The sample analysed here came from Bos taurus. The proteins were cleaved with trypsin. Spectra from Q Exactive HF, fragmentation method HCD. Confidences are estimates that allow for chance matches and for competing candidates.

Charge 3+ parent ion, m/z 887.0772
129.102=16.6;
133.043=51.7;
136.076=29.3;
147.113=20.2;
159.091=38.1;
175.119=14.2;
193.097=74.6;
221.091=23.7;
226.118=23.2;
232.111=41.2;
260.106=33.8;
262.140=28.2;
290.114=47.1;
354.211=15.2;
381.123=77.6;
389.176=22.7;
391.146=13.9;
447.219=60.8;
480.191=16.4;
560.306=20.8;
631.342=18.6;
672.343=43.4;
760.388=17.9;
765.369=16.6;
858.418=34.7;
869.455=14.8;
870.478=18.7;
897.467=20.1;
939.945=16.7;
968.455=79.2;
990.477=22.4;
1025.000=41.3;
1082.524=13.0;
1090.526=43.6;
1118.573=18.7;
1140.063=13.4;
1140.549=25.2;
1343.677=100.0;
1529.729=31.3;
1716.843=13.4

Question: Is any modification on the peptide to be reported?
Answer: Yes. To be listed: carbamidomethylation on C3.

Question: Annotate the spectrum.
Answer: 147.113 = y1+, 262.140 = y2+, 447.219 = y4+, 560.306 = y5+, 631.342 = y6+, 760.388 = y7+, 990.477 = y9+, 1118.573 = y10+, 1343.677 = y12+, 672.343 = y12++, 1529.729 = y14+, 765.369 = y14++, 858.418 = y15++, 939.945 = y16++, 968.455 = y17++, 1025.000 = y18++, 1090.526 = y19++, 1140.063 = y20++, 221.091 = b2+, 381.123 = b3+, 480.191 = b4+, 129.102 = y1-H2O+, 193.097 = a2+, 226.118 = internal PQ, 232.111 = internal C(cam)V-CO, 260.106 = internal C(cam)V, 354.211 = internal PQK, 391.146 = internal C(cam)VM, 133.043 = imm C(cam), 136.076 = imm Y, 159.091 = imm W

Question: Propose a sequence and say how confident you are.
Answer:
#1 GYC(cam)VMLGYWGEPQKTEEAIGQDK, near certain, 99%

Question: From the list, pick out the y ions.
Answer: y1, y2, y4, y5, y6, y7, y9, y10, y12, y14, y15, y16, y17, y18, y19 and y20.

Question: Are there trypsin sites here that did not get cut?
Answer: 1, on the C-terminal side of K14.

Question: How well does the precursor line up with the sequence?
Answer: The mass error is +0.1 ppm, as the calculated m/z is 887.0771.

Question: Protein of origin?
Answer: Medium-chain acyl-CoA ligase ACSF2, mitochondrial (ACSF2, Q17QJ1), residues 465 to 487.